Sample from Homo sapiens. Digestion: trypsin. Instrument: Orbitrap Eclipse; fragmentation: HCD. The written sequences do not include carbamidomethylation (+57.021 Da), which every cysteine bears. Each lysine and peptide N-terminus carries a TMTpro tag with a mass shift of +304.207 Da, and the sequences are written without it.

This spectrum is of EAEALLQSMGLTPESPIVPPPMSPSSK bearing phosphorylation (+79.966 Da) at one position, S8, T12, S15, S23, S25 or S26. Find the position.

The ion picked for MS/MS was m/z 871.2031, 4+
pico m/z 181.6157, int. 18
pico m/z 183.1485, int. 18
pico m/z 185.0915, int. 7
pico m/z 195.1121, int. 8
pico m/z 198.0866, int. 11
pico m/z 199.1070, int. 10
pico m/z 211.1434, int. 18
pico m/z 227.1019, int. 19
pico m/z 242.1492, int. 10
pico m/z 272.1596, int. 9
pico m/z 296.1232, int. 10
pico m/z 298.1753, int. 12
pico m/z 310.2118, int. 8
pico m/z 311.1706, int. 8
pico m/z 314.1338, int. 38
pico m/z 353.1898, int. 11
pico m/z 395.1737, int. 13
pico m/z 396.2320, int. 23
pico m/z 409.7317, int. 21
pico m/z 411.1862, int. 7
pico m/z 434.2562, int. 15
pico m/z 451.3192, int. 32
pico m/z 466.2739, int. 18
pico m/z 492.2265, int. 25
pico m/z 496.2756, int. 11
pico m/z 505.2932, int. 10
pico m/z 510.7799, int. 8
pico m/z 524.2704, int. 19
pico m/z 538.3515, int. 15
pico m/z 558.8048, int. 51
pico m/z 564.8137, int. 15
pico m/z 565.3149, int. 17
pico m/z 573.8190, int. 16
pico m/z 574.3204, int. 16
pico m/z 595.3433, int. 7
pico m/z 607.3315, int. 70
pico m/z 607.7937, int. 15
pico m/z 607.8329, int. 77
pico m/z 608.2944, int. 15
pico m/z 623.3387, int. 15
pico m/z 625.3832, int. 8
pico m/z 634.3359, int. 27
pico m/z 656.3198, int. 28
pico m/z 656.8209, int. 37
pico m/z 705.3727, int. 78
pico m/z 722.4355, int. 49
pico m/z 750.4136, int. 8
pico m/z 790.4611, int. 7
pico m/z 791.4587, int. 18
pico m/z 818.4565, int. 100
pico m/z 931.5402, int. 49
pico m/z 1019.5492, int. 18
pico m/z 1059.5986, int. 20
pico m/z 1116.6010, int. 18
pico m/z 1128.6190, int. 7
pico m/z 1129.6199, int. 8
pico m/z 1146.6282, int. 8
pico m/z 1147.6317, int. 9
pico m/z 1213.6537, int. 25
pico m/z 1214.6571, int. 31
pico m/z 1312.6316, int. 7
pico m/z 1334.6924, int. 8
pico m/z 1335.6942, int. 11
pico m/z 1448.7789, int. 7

The answer is S23, corresponding to EAEALLQSMGLTPESPIVPPPMS(+79.97)PSSK. A modification at S23 accounts for y3 at 625.3832 and y4 at 722.4355, whereas one at S25 does not. The evidence from y2 at 538.3515, y3 at 625.3832 and y4 at 722.4355 fits S23 and not S26. y8 2+ at 607.7937 and y9 2+ at 656.3198 will fit S23 but will not fit S15.

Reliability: confident
Ions assigned:
internal PI-CO: 183.1485
internal SP: 185.0915
internal PP: 195.1121
internal TP: 199.1070
internal PI: 211.1434
internal PE: 227.1019
internal LQ: 242.1492
internal GLT: 272.1596
internal PES-H2O: 296.1232
internal SPI: 298.1753
internal PIV: 310.2118
internal PES: 314.1338
y5-H3PO4 2+: 396.2320
internal PESP: 411.1862
b1: 434.2562
y1: 451.3192
b2: 505.2932
internal PESPI: 524.2704
y2: 538.3515
y8-H3PO4 2+: 558.8048
y9-H3PO4 2+: 607.3315
y8 2+: 607.7937
y9-H3PO4 2+ isotope: 607.8329
y8 2+ isotope: 608.2944
internal PESPIV: 623.3387
y3: 625.3832
b3: 634.3359
y9 2+: 656.3198
y9 2+ isotope: 656.8209
b4: 705.3727
y4: 722.4355
a5: 790.4611
y5-H3PO4: 791.4587
b5: 818.4565
b6: 931.5402
y7-H3PO4: 1019.5492
b7: 1059.5986
y8-H3PO4: 1116.6010
b8-H2O: 1128.6190
b8-H2O isotope: 1129.6199
b8: 1146.6282
b8 isotope: 1147.6317
y9-H3PO4: 1213.6537
y9-H3PO4 isotope: 1214.6571
b10: 1334.6924
b10 isotope: 1335.6942